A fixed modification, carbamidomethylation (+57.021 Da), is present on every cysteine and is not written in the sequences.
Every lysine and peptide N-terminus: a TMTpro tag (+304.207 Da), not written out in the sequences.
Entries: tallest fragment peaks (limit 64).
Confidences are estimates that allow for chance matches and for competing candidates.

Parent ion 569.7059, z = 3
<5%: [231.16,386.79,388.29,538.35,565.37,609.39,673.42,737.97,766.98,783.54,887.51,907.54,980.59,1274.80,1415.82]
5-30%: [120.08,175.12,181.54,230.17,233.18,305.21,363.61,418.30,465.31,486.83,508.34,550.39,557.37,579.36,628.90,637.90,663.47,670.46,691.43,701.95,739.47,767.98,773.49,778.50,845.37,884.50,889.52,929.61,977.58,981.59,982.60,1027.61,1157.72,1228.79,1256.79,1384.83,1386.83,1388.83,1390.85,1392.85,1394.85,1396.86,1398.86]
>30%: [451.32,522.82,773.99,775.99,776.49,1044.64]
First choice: RLLLEDLVK
Confidence: 0.99
Could also be: none in contention
Modifications: only the fixed ones
Protein: Acetyl-CoA carboxylase 1 (Acaca, Q5SWU9)
Precursor neutral mass: 1706.096 Da
Peak assignments:
* 451.32 = y1
* 550.39 = y2
* 663.47 = y3
* 778.50 = y4
* 907.54 = y5
* 231.16 = b1 2+
* 929.61 = b5
* 465.31 = b5 2+
* 1044.64 = b6
* 522.82 = b6 2+
* 1157.72 = b7
* 579.36 = b7 2+
* 1256.79 = b8
* 628.90 = b8 2+
* 1228.79 = y8-H2O
* 557.37 = b2-NH3
* 670.46 = b3-NH3
* 783.54 = b4-NH3
* 1027.61 = b6-NH3
* 305.21 = cleaved tag

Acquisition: Taxonomy: Mus musculus. Conditions of this sample: material: cerebellum; tmt mix: wild type and Fmr1 knockout. The digesting enzyme was trypsin. Acquisition: HCD on Orbitrap Eclipse.